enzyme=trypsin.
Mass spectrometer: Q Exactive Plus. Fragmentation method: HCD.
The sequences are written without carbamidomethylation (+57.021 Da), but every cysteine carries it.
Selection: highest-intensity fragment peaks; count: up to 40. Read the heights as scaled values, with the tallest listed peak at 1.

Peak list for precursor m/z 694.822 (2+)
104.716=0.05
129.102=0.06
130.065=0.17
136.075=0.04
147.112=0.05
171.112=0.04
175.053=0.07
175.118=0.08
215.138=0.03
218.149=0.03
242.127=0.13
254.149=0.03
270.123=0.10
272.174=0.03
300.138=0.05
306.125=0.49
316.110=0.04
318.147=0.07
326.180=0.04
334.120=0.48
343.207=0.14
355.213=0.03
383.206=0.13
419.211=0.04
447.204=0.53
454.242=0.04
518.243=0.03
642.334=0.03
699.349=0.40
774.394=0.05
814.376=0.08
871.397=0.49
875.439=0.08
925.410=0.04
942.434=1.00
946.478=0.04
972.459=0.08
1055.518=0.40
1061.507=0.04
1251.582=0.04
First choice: M[Oxidation]WIAGDGGNQPAR (confidence 98%)
Calculated mass: 1387.6303 Da
Share of listed intensity explained: 79%
Backbone bonds with an ion: 8 of 12
Observed mass: 1387.629 Da
Fragment annotation: [(942.434, "y10"), (447.204, "b3"), (871.397, "y9"), (306.125, "a2"), (334.120, "b2"), (1055.518, "y11"), (699.349, "y7"), (343.207, "y3"), (383.206, "b3-CH4SO"), (270.123, "b2-CH4SO"), (814.376, "y8"), (175.118, "y1"), (454.242, "y4-NH3"), (326.180, "y3-NH3"), (419.211, "a3"), (316.110, "b2-H2O"), (925.410, "y10-NH3"), (642.334, "y6"), (518.243, "b4")]